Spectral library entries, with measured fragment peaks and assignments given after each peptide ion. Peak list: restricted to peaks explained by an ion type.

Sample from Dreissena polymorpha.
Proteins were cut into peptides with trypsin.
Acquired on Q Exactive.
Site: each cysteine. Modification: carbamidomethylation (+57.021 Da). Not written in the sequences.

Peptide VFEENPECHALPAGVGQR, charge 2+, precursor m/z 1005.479
175.12: 13 "y1"
219.15: 18 "a2"
227.10: 2 "internal PE"
247.14: 15 "b2"
259.09: 5 "internal EE"
277.12: 3 "internal FE"
298.10: 2 "internal CH"
343.17: 2 "y3-NH3"
355.12: 3 "internal EEN-H2O"
360.20: 14 "y3"
369.13: 2 "internal CHA"
373.13: 5 "internal EEN"
376.19: 7 "b3"
387.13: 3 "internal PEC"
406.16: 3 "internal FEE"
503.28: 2 "y10^2+"
505.23: 3 "b4"
516.29: 10 "y5"
520.20: 3 "internal FEEN"
583.30: 3 "y11^2+"
587.33: 3 "y6"
595.23: 6 "internal PECHA"
619.28: 3 "b5"
667.36: 7 "y7-NH3"
684.38: 100 "y7"
696.35: 21 "y13^2+"
708.31: 9 "internal PECHAL"
753.36: 8 "y14^2+"
797.46: 30 "y8"
868.50: 32 "y9"
882.41: 2 "y16^2+"
955.95: 2 "y17^2+"
996.97: 8 "prec-NH3^2+"
1142.45: 9 "b9"
1165.59: 20 "y11"
1196.47: 2 "b10-NH3"
1213.50: 16 "b10"
1294.62: 6 "y12"
1295.63: 7 "y12 M+1"
1298.58: 2 "a11"
1326.58: 19 "b11"
1374.66: 2 "y13-NH3"
1391.68: 43 "y13"
1505.73: 8 "y14"
Reliability: confident, 99%

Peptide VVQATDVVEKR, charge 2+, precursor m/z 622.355
101.07: 61 "immonium Q"
171.15: 87 "a2"
175.12: 100 "y1"
199.14: 44 "b2"
200.10: 10 "internal QA"
303.21: 36 "y2"
327.20: 18 "b3"
381.21: 30 "b4-NH3"
432.26: 12 "y3"
514.28: 49 "y9-H2O^2+"
514.77: 46 "y9-NH3^2+"
523.29: 11 "y9^2+"
531.33: 12 "y4"
630.39: 21 "y5"
745.42: 10 "y6"
846.47: 76 "y7"
917.50: 86 "y8"
1028.54: 34 "y9-NH3"
1045.57: 56 "y9"
Reliability: confident, 99%

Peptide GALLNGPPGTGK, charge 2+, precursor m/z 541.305
84.08: 26 "immonium K-NH3"
86.10: 100 "immonium L/I"
101.07: 9 "a2"
127.09: 12 "internal GP-CO"
129.07: 4 "b2"
129.10: 36 "y1-H2O"
130.09: 9 "y1-NH3"
147.11: 15 "y1"
155.08: 6 "internal GP"
199.18: 10 "internal LL-CO"
204.13: 4 "y2"
216.10: 4 "internal GTG"
227.18: 5 "internal LL"
228.13: 2 "internal LN"
242.15: 31 "b3"
269.12: 4 "internal NGP"
362.20: 3 "y4"
410.20: 2 "internal PPGTG"
459.25: 11 "y5"
538.30: 5 "y6-H2O"
556.31: 25 "y6"
595.31: 2 "y7-H2O"
613.33: 23 "y7"
710.34: 11 "y8-NH3"
727.37: 22 "y8"
823.44: 5 "y9-NH3"
840.46: 10 "y9"
Reliability: confident, 99%

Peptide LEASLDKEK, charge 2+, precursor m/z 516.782
84.04: 7 "immonium E-H2O"
84.08: 47 "immonium K-NH3"
86.10: 100 "immonium L/I"
101.11: 3 "immonium K"
102.06: 12 "immonium E"
129.10: 80 "y1-H2O"
130.09: 14 "y1-NH3"
147.11: 21 "y1"
159.08: 4 "internal AS"
215.14: 67 "a2"
243.13: 46 "b2"
244.13: 14 "internal DK"
258.15: 9 "y2-H2O"
276.16: 7 "y2"
314.17: 3 "b3"
360.20: 3 "y6^2+"
373.17: 2 "internal DKE"
387.19: 9 "internal ASLD"
404.25: 14 "y3"
451.23: 10 "y8-H2O^2+"
519.27: 9 "y4"
632.36: 8 "y5"
719.39: 18 "y6"
772.41: 3 "y7-H2O"
790.44: 48 "y7"
901.46: 3 "y8-H2O"
919.47: 15 "y8"
Reliability: confident, 99%